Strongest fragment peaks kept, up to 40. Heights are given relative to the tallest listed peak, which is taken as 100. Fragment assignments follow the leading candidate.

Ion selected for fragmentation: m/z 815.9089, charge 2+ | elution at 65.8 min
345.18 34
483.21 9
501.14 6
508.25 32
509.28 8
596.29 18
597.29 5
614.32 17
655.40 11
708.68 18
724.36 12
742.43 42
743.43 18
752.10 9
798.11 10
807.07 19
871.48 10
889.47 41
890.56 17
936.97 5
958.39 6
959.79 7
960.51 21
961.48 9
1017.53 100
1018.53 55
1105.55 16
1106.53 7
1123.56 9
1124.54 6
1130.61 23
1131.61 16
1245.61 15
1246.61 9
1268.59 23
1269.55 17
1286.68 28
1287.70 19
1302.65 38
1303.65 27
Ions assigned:
| m/z | ion |
|---|---|
| 1017.53 | y9 |
| 1018.53 | y9 13C |
| 742.43 | y6 or b9 |
| 889.47 | y7 or b10 |
| 1302.65 | y12 |
| 345.18 | y3 |
| 508.25 | y4 |
| 1286.68 | b13 |
| 1303.65 | y12 13C |
| 1268.59 | b13-H2O |
| 1130.61 | y10 |
| 960.51 | y8 |
| 1287.70 | b13 13C |
| 807.07 | prec-H2O²⁺ |
| 708.68 | y13²⁺ |
| 596.29 | b7-H2O |
| 614.32 | b7 |
| 1269.55 | b13-H2O 13C |
| 1131.61 | y10 13C |
| 1105.55 | b12-H2O |
| 1245.61 | y11 |
| 724.36 | b9-H2O or y6-H2O |
| 655.40 | y5 |
| 871.48 | b10-H2O or y7-H2O |
| 752.10 | y14²⁺ |
| 961.48 | y8 13C |
| 1246.61 | y11 13C |
| 483.21 | b6-H2O |
| 1123.56 | b12 |
| 958.39 | b11-H2O |
| 1124.54 | b12 13C |
| 501.14 | b6 |
Suggested sequence: AGSIGDIGAFSFYPTK
Reliability: 0.99
Modified residues: none; Chemical formula: C76H111N17O23; Error: -0.4 ppm; Intensity explained: 90%; Bond coverage: 10 of 15; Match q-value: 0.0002; Measured neutral mass: 1629.803 Da

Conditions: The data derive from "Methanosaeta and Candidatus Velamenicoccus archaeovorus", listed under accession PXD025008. Recorded for this sample: run type: fraction series; organism: Methanosaeta and Candidatus Velamenicoccus archaeovorus (enrichment culture); material: cells; medium: methanogenic medium with limonene as carbon source; extract: 10 000 S pellet (10kS cells); fraction: gel slice 01. The protease here was trypsin. Fragment spectra were generated by CID and measured on LTQ Orbitrap Velos. The fragment scans are low resolution (about ±0.5 m/z).